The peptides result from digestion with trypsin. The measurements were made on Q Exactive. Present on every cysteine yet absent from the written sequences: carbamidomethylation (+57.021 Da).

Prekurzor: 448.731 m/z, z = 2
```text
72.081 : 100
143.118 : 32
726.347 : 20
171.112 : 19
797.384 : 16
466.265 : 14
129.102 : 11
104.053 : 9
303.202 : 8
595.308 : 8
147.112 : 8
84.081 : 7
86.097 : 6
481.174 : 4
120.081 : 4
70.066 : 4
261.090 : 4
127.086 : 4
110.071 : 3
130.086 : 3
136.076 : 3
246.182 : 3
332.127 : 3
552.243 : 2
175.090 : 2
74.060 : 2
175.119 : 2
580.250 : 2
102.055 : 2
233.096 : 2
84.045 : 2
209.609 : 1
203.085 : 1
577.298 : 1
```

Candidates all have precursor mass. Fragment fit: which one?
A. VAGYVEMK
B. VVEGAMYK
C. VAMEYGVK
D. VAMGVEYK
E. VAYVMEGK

C, namely VAMEYGVK. Counting the matched b and y ions gives 4 for A, 2 for B, 8 for C, 5 for D and 4 for E.

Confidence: near certain, 99%
Fragment matches: imm. V (72.081), imm. E-H2O (84.045), imm. K-NH3 (84.081), imm. E (102.055), imm. M (104.053), y(1)-H2O (129.102), y(1)-NH3 (130.086), imm. Y (136.076), a(2) (143.118), y(1) (147.112), b(2) (171.112), internal-AM-CO (175.090), internal-AM (203.085), internal-ME-CO (233.096), y(2) (246.182), internal-ME (261.090), y(3) (303.202), internal-AME (332.127), y(4) (466.265), internal-MEYG (481.174), y(5)-H2O (577.298), y(5) (595.308), y(6) (726.347), y(7) (797.384)